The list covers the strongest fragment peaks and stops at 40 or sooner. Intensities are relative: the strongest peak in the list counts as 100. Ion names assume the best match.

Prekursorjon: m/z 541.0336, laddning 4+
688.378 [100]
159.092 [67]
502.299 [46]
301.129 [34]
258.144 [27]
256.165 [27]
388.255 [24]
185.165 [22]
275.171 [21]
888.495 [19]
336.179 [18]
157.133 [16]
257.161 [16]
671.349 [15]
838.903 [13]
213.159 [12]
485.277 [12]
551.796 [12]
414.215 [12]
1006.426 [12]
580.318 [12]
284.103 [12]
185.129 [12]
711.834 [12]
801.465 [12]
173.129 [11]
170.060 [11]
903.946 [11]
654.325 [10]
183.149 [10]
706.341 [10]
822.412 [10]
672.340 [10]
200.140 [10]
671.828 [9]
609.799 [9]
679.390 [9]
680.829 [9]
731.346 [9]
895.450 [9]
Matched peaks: y2 at 275.171; y3 at 388.255; y4 at 502.299; y5 at 688.378; y6 at 801.465; y7 at 888.495; y13^2 at 822.412; y14^2 at 903.946; b3 at 256.165; b12^2 at 680.829; b17^3 at 672.340; y2-H2O at 257.161; y2-NH3 at 258.144; y4-NH3 at 485.277; y5-NH3 at 671.349; y5-NH3^2 at 336.179; b12-H2O^2 at 671.828; int AI-CO at 157.133; int AI at 185.129; int IV-CO at 185.165; int IV at 213.159; int YH at 301.129; int IWN at 414.215; immonium W at 159.092
Leading candidate: AAIVYHTKEMESIWNLQK
ID confidence: 99%
Other candidates: nothing close
PTMs: none | Calculated monoisotopic mass: 2160.1038 Da | Precursor mass error: +0.7 ppm | Explained intensity: 77% | Cleavages seen: 10 of 17 | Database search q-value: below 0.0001 | Species: Mus musculus | Precursor neutral mass: 2160.105 Da | Order taken from the database: A1-I3, H6-E11

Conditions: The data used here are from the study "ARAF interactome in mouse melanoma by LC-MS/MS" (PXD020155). The sample originates from Mus musculus. The sample: strain: NRAS-mutated mouse melanoma cells; material: cultured melanoma cells; medium: HAM F-12 with 10% fetal bovine serum; extract: anti-ARAF immunoprecipitation, on-bead tryptic digest. Proteolysis: trypsin. Mass spectrometer Q Exactive HF-X, fragmentation HCD.